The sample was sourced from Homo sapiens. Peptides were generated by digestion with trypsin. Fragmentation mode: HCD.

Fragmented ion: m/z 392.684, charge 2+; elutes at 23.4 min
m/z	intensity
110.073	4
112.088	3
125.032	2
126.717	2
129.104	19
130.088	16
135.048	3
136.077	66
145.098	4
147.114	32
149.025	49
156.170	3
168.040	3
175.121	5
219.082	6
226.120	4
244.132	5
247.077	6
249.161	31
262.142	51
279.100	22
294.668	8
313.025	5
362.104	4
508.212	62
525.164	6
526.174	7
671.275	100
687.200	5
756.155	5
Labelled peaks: 147.11 = y1 +K, 262.14 = y2 +D, 508.21 = y4 +DM, 671.28 = y5 +Y, 129.10 = y1-H2O, 130.09 = y1-NH3, 244.13 = y2-H2O, 249.16 = a2, 219.08 = int DM-CO, 247.08 = int DM, 279.10 = int YD, 362.10 = int DMD, 525.16 = int YDMD, 136.08 = Y immonium
Top candidate: IYDMDK, 0.90
Monoisotopic mass: 783.3473 Da
Intensity explained: 79%
Cleavages seen: 4 of 5
Neutral mass: 783.353 Da